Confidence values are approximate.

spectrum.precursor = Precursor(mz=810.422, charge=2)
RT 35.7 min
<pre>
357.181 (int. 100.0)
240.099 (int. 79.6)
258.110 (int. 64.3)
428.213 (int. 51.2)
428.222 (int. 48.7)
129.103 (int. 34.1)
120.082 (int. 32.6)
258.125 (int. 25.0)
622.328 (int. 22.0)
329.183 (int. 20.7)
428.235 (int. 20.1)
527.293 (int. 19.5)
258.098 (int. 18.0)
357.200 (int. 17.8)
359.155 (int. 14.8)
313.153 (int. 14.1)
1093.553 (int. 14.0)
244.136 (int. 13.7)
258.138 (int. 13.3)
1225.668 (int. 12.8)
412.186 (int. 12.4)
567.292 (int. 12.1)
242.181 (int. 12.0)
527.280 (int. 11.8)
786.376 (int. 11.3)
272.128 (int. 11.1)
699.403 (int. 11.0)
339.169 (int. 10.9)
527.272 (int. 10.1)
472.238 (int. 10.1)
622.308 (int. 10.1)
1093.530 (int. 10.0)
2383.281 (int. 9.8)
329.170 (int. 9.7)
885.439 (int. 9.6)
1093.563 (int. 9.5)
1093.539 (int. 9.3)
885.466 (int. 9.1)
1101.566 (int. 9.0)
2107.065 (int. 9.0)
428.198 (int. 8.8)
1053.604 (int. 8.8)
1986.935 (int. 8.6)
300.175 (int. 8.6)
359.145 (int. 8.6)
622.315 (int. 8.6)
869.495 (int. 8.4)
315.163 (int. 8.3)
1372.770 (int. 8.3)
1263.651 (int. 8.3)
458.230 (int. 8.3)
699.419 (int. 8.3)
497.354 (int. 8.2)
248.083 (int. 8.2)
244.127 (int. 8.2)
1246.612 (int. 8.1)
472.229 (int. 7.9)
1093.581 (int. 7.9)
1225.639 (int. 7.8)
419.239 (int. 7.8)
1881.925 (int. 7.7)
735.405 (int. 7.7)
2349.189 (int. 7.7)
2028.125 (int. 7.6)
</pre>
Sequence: [+42.0106]-ASGVAVSDGVIKVFND
Chance of being right: 0.99
Modifications: acetylation on the N-terminus
Chemical formula: C71H114N18O25
Cleavages seen: 9 of 15
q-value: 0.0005
Organism: Homo sapiens
Neutral mass: 1618.829 Da
Residues the ladder does not order: A1-G3, S7-G9, K12-V13, N15-D16
Assigned peaks:
m/z 120.082: imm F
m/z 240.099: b3-H2O
m/z 244.127: int SGV
m/z 248.083: y2
m/z 258.110: b3
m/z 329.183: a4
m/z 339.169: b4-H2O
m/z 357.181: b4
m/z 359.155: int VSDG
m/z 428.213: b5
m/z 527.280: b6
m/z 622.315: y5
m/z 735.405: y6
m/z 786.376: b9
m/z 885.439: b10
m/z 1093.553: y10
m/z 1225.668: b13
m/z 1246.612: y12-NH3
m/z 1263.651: y12
m/z 1372.770: b14

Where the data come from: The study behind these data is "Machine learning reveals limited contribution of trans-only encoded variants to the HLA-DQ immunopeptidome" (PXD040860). Source organism: Homo sapiens. Experimental condition: run type: fraction series; strain: IHW09090; material: HLA-homozygous B lymphoblastoid cells; medium: RPMI with 15% fetal bovine serum and sodium pyruvate; extract: HLA-DQ-bound peptides (SPVL3 antibody affinity eluate); fraction: RP-HPLC fraction 24. Note that the peptides were measured with no protease digestion. Mass spectrometer: TripleTOF 5600.